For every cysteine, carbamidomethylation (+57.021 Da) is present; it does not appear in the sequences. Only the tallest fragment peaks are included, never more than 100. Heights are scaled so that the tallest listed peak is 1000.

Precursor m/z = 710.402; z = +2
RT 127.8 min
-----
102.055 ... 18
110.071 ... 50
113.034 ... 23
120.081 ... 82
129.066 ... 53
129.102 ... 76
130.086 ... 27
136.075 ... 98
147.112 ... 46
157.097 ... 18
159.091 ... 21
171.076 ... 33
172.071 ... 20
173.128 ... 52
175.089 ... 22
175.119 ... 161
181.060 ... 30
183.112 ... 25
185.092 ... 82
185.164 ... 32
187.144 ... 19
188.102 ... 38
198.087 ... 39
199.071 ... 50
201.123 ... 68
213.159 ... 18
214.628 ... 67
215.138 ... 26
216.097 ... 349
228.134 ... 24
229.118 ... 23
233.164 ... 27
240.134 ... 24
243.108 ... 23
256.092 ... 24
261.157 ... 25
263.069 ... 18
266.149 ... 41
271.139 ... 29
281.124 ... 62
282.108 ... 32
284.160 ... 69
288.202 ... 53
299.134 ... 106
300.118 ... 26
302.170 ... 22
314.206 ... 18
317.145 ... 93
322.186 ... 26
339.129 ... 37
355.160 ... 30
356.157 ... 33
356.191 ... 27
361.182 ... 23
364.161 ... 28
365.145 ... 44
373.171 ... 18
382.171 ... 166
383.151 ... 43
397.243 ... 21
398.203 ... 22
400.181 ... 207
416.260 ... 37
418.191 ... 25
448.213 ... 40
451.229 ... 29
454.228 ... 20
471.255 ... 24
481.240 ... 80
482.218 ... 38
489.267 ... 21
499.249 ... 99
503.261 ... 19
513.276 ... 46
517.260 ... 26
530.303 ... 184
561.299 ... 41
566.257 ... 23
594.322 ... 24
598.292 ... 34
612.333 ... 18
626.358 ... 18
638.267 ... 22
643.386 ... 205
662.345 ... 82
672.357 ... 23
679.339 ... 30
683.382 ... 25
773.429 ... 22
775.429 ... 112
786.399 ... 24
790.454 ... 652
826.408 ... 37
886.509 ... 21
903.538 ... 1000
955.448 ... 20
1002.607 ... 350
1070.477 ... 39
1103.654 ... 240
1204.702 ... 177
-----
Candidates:
#1 TNTTVIFINQLR, tentative
#2 TNTTVIFINQIR, tentative
I/L variants: identical fragment masses.
Measured neutral mass: 1418.789 Da
Assignments (best match): {"y7": 903.538, "y6": 790.454, "y8": 1002.607, "b2": 216.097, "y9": 1103.654, "b4-H2O": 400.181, "y5": 643.386, "y4": 530.303, "y10": 1204.702, "y1": 175.119, "b3-H2O": 299.134, "b5-H2O": 499.249, "b3": 317.145, "F immonium": 120.081, "internal TTV-H2O": 284.160, "internal TV": 201.123, "y2": 288.202, "internal TV-CO": 173.128, "b2-NH3": 199.071, "y4-NH3": 513.276, "b2-H2O": 198.087, "a2": 188.102, "y3": 416.260, "internal VI-CO": 185.164, "internal IF-CO": 233.164, "internal INQ": 356.191, "b5": 517.260, "b3-NH3": 300.118, "internal IF": 261.157, "b4": 418.191, "internal TV-H2O": 183.112, "internal IN": 228.134, "internal NQ": 243.108, "y6-NH3": 773.429, "internal TTV": 302.170, "a5": 489.267, "y7-NH3": 886.509, "internal FINQ": 503.261, "internal VI": 213.159, "b6-H2O": 612.333, "internal TVI": 314.206, "y5-NH3": 626.358}

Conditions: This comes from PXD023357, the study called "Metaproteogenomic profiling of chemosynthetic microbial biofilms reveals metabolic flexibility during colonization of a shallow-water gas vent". Experimental condition: organism: microbial mat metagenome (Epsilon- and Gammaproteobacteria); material: filamentous microbial biofilm; setting: shallow-water marine gas vent, about 3 m depth; extract: total protein, Laemmli buffer and urea, in-gel trypsin digest; method: label-free nanoLC-MS/MS, C18, Q Exactive HF, data-dependent acquisition. Enzyme used for proteolysis: trypsin.